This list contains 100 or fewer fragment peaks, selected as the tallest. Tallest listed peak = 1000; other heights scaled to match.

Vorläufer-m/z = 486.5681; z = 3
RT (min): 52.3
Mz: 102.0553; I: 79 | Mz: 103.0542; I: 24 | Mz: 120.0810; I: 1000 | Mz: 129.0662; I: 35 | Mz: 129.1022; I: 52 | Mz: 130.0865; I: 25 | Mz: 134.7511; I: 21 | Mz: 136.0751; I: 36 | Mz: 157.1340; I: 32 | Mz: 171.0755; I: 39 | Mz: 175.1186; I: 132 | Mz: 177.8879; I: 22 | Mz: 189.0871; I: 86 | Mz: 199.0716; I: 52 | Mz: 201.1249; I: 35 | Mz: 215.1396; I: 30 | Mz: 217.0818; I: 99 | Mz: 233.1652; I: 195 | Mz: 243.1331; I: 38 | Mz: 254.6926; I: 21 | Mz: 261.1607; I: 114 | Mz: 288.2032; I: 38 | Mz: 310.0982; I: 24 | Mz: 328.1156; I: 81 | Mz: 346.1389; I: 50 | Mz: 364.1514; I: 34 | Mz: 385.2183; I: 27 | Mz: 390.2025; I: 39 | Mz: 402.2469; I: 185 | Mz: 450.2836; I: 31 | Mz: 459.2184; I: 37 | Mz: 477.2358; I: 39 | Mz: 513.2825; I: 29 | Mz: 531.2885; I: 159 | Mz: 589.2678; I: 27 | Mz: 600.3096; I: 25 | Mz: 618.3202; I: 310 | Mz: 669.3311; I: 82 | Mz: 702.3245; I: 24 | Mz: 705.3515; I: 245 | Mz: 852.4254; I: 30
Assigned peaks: 175.1186 [y1], 288.2032 [y2], 402.2469 [y3], 531.2885 [y4], 618.3202 [y5], 705.3515 [y6], 852.4254 [y7], 261.1607 [b2], 390.2025 [b3], 477.2358 [b4], 385.2183 [y3-NH3], 513.2825 [y4-H2O], 600.3096 [y5-H2O], 459.2184 [b4-H2O], 233.1652 [a2], 189.0871 [int(ES-CO)], 199.0716 [int(ES-H2O)], 215.1396 [int(LE-CO)], 217.0818 [int(ES)], 243.1331 [int(LE)], 346.1389 [int(SEF-H2O)], 364.1514 [int(SEF)], 102.0553 [Imm-E], 120.0810 [Imm-F]
Best candidate: FLESEFSSENLR
Posterior probability: 0.99
Modifications: none
Calculated monoisotopic mass: 1456.6834 Da
Precursor mass error: -0.7 ppm
Share of listed intensity explained: 83%
Bonds covered: 10 of 11
Measured neutral mass: 1456.682 Da

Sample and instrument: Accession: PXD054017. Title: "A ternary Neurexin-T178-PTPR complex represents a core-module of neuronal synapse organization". Organisms in this study: Mus musculus and Rattus norvegicus. The proteins were cleaved with trypsin.